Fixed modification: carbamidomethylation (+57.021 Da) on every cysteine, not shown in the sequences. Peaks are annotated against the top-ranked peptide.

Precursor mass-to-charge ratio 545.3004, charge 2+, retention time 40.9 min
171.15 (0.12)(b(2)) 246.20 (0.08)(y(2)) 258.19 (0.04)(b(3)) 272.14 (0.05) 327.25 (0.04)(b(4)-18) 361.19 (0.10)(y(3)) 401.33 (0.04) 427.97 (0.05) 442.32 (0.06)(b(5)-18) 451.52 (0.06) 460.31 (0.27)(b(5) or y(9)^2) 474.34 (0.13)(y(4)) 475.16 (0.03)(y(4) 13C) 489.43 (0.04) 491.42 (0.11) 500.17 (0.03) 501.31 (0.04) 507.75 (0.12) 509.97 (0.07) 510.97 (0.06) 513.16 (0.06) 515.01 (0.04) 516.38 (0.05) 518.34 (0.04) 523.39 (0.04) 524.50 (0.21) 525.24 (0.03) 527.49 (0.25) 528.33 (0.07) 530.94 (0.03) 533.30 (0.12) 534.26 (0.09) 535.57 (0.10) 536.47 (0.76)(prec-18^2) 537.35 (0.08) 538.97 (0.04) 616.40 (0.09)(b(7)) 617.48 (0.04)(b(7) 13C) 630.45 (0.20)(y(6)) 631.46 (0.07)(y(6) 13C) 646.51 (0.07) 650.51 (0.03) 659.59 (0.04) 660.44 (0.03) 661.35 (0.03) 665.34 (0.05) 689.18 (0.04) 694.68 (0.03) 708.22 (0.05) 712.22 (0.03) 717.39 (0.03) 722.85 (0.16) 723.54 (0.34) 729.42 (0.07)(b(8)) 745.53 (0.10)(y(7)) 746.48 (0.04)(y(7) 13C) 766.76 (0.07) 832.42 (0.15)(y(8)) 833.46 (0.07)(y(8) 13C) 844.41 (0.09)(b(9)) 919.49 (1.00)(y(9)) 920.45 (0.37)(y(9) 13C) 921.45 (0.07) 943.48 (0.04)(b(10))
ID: AVSSDGVLDVK [very strong, 99%]
Molecular formula: C46H80N12O18; Mass error: +13.7 ppm; Intensity explained: 57%; Measured neutral mass: 1088.586 Da

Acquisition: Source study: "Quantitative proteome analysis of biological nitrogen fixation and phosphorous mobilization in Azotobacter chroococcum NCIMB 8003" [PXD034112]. Conditions of this sample: organism: Azotobacter chroococcum; strain: NCIMB 8003; material: cells. Peptides were produced with trypsin as the protease. Fragment spectra were generated by CID and measured on Orbitrap Fusion. MS2 resolution: low (0.5 m/z tolerance).